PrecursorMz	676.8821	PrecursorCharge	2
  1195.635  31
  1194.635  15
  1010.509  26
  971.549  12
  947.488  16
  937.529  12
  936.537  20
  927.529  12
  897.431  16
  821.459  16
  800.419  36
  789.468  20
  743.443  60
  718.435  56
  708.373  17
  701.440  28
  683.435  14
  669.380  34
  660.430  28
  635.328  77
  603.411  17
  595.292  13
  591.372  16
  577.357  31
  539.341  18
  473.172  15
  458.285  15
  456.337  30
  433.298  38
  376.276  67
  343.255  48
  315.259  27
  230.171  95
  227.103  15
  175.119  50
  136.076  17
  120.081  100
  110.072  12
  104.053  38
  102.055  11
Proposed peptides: {"[TMT6plex]-LLFDAFNQR": "very high"}
Mods: a TMT 6/10/11-plex tag on the N-terminus | Elemental formula: C60[13C]4H98N15[15N]O16 | Theoretical neutral mass: 1351.7451 Da | Mass error: +3.3 ppm | Matched intensity: 48% | Taxon: Rattus norvegicus | Observed mass: 1351.750 Da | Residues whose order the peaks leave open: N7-Q8
Peak assignments: Imm-F at 120.081 | y(1) at 175.119 | intact tag at 230.171 | a(1) at 315.259 | b(1) at 343.255 | b(2) at 456.337 | b(3) at 603.411 | y(5) at 635.328 | b(4) at 718.435 | b(5) at 789.468 | y(7) at 897.431 | b(6) at 936.537 | y(8) at 1010.509

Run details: Source species: Rattus norvegicus. Sample details: material: adenohypophysis; multiplexed conditions: negative control and GnRH (gonadorelin) treated. The digest was prepared with trypsin. Instrument: Q Exactive HF; fragmentation: HCD.